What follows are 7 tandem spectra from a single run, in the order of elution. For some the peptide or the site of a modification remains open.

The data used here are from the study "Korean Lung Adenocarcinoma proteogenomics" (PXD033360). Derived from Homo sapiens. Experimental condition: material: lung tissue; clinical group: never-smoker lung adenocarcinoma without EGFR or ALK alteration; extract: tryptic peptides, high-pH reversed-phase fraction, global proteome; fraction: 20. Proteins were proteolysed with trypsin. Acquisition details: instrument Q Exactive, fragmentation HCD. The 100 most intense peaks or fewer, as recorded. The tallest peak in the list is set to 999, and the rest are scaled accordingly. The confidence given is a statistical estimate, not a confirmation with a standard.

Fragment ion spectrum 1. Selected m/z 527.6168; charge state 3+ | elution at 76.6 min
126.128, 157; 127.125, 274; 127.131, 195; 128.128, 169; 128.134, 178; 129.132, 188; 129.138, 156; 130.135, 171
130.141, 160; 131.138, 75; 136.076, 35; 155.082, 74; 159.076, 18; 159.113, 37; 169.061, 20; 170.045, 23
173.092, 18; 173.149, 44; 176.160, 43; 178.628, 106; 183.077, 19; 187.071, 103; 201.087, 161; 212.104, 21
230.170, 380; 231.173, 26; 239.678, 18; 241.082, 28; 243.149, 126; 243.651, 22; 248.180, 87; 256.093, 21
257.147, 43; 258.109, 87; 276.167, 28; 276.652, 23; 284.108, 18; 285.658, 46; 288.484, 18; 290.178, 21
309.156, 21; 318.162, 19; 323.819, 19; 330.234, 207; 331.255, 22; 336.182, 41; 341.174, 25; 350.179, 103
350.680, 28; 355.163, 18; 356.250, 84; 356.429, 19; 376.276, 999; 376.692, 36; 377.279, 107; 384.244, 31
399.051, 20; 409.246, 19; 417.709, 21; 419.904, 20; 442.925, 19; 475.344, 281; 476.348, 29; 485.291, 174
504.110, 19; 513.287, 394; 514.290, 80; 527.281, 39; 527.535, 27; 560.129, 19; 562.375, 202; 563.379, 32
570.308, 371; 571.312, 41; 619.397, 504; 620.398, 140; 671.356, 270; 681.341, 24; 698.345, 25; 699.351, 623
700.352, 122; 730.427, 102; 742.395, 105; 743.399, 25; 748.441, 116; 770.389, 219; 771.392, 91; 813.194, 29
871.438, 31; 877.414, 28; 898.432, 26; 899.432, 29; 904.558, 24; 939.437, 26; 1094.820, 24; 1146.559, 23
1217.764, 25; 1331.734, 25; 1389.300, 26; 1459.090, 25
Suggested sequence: unidentified

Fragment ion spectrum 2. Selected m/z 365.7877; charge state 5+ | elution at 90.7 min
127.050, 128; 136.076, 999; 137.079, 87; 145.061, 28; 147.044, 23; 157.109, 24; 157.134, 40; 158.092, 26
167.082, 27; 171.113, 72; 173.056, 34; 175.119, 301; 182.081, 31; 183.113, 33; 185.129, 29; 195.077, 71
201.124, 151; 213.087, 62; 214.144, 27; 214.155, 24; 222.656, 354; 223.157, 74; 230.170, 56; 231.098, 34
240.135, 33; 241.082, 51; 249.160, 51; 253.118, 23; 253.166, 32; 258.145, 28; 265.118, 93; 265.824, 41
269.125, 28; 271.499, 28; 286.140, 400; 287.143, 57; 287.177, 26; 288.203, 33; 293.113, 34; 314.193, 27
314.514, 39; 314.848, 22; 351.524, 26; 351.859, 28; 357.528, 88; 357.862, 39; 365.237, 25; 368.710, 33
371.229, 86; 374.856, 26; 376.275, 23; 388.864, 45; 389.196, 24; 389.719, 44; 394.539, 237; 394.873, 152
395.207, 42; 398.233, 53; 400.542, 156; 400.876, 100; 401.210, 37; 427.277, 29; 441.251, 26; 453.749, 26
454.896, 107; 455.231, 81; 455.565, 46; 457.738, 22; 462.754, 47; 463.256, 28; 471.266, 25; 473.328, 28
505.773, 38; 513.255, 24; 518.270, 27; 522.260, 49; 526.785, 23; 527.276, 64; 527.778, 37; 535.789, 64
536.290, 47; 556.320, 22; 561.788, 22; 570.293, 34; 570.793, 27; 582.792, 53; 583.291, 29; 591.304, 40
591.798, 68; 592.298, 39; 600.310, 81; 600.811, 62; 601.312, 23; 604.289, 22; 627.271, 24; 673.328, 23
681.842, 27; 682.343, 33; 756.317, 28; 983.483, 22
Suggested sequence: unassigned

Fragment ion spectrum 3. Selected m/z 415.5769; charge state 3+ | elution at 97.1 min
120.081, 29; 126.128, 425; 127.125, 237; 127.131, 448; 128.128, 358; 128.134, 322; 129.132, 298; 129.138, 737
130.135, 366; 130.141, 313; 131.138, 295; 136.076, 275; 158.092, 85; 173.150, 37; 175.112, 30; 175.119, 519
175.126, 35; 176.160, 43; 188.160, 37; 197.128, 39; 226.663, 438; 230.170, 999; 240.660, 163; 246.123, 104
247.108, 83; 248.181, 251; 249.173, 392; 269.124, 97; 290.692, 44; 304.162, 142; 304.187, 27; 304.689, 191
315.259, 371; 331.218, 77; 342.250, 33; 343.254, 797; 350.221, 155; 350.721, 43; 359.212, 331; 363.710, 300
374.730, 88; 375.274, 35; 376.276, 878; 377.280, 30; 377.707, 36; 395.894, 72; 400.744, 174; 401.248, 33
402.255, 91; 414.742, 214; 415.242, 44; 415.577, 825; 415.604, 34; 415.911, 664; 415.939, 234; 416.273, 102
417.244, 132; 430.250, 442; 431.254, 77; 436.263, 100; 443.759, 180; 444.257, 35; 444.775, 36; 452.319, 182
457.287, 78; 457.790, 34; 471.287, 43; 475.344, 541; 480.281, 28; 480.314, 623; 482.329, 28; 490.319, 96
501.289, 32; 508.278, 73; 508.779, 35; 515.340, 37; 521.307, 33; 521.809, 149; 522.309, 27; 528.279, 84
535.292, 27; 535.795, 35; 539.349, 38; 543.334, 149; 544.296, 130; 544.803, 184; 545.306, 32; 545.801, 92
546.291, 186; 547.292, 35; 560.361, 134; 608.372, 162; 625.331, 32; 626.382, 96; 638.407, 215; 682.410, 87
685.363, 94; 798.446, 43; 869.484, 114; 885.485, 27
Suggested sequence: [+229.1629]-EALREIER
Assignment confidence: 98%
Modified residues: a TMT 6/10/11-plex tag on the N-terminus; Theoretical neutral mass: 1243.7087 Da; Error: +0.1 ppm; Backbone bonds with an ion: 7 of 7; Residues the ladder does not order: none
Ion assignments: 126.128: reporter ion | 127.125: reporter ion | 127.131: reporter ion | 128.128: reporter ion | 128.134: reporter ion | 129.132: reporter ion | 129.138: reporter ion | 130.135: reporter ion | 130.141: reporter ion | 131.138: reporter ion | 158.092: y1-NH3 | 175.119: y1 | 230.170: cleaved tag | 304.162: y2 | 331.218: a1 | 350.221: b4²⁺ | 350.721: b4²⁺ iso1 | 359.212: b1 | 402.255: a2 | 415.577: precursor³⁺ | 415.911: precursor³⁺ iso1 | 417.244: y3 | 430.250: b2 | 431.254: b2 iso1 | 443.759: y7²⁺ | 444.257: y7²⁺ iso1 | 471.287: b6²⁺ | 515.340: a3 | 528.279: y4-H2O | 543.334: b3 | 546.291: y4 | 547.292: y4 iso1 | 682.410: b4-NH3 | 685.363: y5-NH3 | 798.446: y6-NH3 | 869.484: y7-NH3

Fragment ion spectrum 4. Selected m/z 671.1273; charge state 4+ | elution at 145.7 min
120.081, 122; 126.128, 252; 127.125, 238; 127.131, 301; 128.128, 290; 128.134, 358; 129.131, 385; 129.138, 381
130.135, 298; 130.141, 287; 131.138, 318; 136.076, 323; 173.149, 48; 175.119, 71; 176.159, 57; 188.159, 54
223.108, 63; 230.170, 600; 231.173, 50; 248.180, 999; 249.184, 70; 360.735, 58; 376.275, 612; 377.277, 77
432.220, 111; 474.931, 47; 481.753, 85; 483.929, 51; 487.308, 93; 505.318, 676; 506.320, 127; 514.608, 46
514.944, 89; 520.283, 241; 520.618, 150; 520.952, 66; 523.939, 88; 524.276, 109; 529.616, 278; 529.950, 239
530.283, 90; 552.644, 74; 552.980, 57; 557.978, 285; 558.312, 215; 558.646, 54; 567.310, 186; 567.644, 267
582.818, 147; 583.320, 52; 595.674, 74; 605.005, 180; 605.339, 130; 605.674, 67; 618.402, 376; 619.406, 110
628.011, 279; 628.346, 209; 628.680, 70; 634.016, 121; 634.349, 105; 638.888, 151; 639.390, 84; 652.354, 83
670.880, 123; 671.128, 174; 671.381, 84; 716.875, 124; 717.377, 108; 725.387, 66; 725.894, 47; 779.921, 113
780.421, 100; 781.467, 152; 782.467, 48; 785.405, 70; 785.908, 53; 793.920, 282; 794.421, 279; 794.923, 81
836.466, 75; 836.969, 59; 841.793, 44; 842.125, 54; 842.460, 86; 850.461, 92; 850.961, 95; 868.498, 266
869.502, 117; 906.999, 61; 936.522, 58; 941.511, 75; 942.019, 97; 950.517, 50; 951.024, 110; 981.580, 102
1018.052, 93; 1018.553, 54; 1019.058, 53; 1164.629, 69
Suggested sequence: none found

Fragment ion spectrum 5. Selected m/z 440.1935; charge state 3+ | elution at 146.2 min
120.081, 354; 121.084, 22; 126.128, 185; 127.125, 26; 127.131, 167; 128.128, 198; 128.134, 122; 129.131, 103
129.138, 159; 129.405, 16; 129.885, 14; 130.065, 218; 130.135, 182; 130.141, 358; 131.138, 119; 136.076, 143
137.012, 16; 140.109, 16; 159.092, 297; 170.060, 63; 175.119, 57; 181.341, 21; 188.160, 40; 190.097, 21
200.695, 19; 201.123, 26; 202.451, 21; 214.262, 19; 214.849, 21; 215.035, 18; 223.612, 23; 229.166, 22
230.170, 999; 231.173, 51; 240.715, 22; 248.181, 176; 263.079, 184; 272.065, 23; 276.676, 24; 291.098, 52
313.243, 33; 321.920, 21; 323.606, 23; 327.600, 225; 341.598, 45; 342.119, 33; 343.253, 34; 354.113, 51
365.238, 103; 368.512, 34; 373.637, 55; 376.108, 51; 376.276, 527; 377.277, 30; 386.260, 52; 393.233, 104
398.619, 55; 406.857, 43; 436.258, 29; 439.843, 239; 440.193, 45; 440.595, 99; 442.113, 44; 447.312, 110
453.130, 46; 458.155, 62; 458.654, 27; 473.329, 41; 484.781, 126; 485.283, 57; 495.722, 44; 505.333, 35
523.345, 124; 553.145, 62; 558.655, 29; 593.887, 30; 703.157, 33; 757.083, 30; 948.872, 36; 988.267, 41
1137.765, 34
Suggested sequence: unknown

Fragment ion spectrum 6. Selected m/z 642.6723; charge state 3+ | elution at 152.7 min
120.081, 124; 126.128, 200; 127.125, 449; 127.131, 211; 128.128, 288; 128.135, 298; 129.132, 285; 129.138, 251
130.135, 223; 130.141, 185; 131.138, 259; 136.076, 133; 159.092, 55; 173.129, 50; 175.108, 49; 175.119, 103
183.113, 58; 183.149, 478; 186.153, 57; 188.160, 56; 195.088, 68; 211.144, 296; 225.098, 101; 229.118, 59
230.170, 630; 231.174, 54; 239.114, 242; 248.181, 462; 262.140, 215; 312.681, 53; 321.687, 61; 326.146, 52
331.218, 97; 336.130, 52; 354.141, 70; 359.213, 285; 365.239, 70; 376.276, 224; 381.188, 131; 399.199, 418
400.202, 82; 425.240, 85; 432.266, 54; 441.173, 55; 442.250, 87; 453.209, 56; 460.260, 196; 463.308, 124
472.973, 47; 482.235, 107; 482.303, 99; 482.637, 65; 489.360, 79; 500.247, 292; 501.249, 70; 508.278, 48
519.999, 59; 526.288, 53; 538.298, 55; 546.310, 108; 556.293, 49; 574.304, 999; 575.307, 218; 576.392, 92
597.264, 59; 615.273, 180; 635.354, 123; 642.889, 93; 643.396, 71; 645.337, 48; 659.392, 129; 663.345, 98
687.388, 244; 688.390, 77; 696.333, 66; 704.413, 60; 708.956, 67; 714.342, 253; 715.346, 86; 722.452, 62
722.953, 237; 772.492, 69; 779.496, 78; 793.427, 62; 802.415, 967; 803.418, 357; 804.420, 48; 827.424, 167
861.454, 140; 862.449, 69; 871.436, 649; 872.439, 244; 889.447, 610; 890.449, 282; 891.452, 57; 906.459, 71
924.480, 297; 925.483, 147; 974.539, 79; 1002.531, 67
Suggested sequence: no peptide assigned

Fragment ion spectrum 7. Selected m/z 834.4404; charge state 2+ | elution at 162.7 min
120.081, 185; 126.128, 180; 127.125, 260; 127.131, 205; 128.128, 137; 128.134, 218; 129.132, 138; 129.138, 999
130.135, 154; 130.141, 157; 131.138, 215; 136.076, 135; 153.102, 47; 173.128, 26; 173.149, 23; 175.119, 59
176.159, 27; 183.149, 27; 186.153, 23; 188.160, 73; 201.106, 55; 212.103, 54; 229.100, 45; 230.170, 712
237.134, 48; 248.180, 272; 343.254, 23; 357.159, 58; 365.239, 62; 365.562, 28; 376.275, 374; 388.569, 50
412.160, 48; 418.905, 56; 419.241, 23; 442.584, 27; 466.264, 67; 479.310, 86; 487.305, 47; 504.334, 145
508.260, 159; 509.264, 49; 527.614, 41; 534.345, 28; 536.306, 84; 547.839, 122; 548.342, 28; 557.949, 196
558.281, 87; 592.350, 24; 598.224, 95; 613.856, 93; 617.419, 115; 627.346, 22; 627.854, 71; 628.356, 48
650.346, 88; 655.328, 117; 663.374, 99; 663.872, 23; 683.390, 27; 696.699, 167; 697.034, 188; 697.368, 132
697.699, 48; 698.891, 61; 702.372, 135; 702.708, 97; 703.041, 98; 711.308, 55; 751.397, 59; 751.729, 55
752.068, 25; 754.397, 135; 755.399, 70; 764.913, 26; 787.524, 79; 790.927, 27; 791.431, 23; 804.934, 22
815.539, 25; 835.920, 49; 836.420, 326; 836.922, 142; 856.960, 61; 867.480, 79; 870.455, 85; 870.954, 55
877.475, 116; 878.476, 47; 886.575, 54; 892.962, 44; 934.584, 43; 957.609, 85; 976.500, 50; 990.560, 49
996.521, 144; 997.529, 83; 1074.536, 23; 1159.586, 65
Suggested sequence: not identified